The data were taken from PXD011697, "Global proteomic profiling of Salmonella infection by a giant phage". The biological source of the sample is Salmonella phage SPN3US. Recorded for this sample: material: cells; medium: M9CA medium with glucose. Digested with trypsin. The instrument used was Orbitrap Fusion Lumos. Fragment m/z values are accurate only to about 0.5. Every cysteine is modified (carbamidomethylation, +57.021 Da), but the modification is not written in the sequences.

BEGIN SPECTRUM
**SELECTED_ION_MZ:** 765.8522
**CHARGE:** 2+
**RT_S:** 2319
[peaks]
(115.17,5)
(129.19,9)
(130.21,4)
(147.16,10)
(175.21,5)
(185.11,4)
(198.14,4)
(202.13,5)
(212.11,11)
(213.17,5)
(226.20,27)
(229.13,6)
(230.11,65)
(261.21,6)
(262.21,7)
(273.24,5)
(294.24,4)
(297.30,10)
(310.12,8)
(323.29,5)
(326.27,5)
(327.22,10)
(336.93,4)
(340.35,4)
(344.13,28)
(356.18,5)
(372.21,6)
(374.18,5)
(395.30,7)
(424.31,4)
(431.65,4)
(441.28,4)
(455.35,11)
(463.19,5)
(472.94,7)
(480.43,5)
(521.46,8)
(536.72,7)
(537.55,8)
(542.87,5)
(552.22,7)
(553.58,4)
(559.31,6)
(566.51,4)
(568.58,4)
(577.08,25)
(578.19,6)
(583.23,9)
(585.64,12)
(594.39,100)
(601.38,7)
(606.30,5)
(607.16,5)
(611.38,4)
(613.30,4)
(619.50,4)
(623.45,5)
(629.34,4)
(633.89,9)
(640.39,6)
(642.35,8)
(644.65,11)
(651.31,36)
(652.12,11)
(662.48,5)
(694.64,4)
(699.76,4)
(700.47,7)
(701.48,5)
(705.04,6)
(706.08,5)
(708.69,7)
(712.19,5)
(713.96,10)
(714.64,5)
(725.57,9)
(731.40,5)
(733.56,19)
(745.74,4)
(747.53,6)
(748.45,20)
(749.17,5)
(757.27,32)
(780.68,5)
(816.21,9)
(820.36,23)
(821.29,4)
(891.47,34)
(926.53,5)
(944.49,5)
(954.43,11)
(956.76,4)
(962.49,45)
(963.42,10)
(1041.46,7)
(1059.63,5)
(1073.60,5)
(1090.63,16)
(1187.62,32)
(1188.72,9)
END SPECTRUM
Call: NDNPQAASRPW[Dioxidation]DK
Reliability: strong
Modified residues: dioxidation on W11; Precursor error: +2.6 ppm; Explained intensity: 55%; Bond coverage: 10 of 12; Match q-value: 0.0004; Residues the ladder does not order: N1-D2, P10-W11
Assigned peaks: 147.16 [y1], 262.21 [y2], 733.56 [y5], 820.36 [y6], 891.47 [y7], 962.49 [y8], 1090.63 [y9], 1187.62 [y10], 594.39 [y10++], 651.31 [y11++], 230.11 [b2], 344.13 [b3], 441.28 [b4], 640.39 [b6], 954.43 [b9], 129.19 [y1-H2O], 463.19 [y3-NH3], 559.31 [y4-H2O], 944.49 [y8-H2O], 1073.60 [y9-NH3], 642.35 [y11-H2O++], 212.11 [b2-H2O], 327.22 [b3-NH3], 424.31 [b4-NH3], 552.22 [b5-NH3], 202.13 [a2], 926.53 [a9], 757.27 [prec-H2O++], 821.29 [y6 13C], 963.42 [y8 13C], 1188.72 [y10 13C]